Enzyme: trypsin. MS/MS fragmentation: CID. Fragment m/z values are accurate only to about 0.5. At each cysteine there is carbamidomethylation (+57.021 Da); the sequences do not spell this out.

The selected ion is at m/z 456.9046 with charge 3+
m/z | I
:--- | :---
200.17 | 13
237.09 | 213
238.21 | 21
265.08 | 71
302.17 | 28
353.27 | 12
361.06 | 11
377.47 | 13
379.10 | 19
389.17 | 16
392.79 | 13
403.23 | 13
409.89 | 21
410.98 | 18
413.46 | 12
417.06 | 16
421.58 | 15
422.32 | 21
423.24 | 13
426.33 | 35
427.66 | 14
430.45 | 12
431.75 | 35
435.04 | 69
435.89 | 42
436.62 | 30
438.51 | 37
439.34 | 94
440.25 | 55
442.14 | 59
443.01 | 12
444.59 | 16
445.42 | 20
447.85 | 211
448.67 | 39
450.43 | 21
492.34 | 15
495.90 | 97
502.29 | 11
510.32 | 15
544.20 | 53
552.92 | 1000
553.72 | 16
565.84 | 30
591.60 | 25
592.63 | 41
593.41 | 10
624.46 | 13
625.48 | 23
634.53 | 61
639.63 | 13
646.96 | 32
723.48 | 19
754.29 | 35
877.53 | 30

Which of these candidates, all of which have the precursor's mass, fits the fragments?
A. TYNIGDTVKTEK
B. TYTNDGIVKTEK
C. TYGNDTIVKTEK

Choose A, TYNIGDTVKTEK. b and y ions with a match: 11 for A, 6 for B and 6 for C.

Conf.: high
Ion assignments: {"237.09": "a2", "265.08": "b2", "439.34": "y8^2", "495.90": "y9^2", "552.92": "y10^2", "634.53": "y11^2", "877.53": "y8"}